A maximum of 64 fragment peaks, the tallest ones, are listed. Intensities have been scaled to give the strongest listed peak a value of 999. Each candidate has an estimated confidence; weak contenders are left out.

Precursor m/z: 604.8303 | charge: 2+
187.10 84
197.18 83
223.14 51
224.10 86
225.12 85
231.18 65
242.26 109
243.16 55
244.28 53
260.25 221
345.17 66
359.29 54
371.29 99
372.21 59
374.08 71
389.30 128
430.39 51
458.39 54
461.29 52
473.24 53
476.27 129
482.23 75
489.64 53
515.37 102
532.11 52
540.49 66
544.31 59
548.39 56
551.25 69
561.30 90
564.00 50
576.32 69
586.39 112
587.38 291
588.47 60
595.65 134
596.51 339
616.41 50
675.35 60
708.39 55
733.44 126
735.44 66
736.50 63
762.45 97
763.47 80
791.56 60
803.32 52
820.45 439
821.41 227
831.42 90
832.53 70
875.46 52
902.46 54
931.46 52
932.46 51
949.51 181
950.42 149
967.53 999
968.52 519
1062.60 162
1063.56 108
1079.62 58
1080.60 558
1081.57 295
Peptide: KLFSEQSELK
Estimated confidence: confident, 99%
Monoisotopic mass: 1207.6449 Da
Intensity explained: 58%
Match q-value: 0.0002
Measured neutral mass: 1207.646 Da
Peak annotations: 224.10 b2-H2O, 242.26 b2, 260.25 y2, 371.29 b3-H2O or y3-H2O, 389.30 y3 or b3, 476.27 y4 or b4, 586.39 y5-H2O, 587.38 b5-H2O or y5-NH3, 733.44 y6 or b6, 820.45 y7, 821.41 y7 M+1, 931.46 b8-H2O, 949.51 b8, 967.53 y8, 968.52 y8 M+1, 1062.60 b9, 1080.60 y9, 1081.57 y9 M+1

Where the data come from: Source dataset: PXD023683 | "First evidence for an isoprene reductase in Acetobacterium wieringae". An anaerobic enrichment culture dominated by Acetobacterium wieringae (with a minor Comamonas sp.) was grown on H2/bicarbonate with or without isoprene to find proteins involved in isoprene reduction to methylbutene. Label-free comparative metaproteomics of replicate cultures from both conditions was combined with metagenome-assembled genomes. The sample: organism: enrichment culture (Acetobacterium wieringae and Comamonas sp.); material: cells; medium: H2/bicarbonate minimal medium; treatment: no isoprene; time: 10 days. Proteolytic enzyme: trypsin. Acquisition details: instrument Orbitrap Fusion Lumos, fragmentation HCD. Low-resolution MS/MS; allow 0.5 m/z on fragment masses.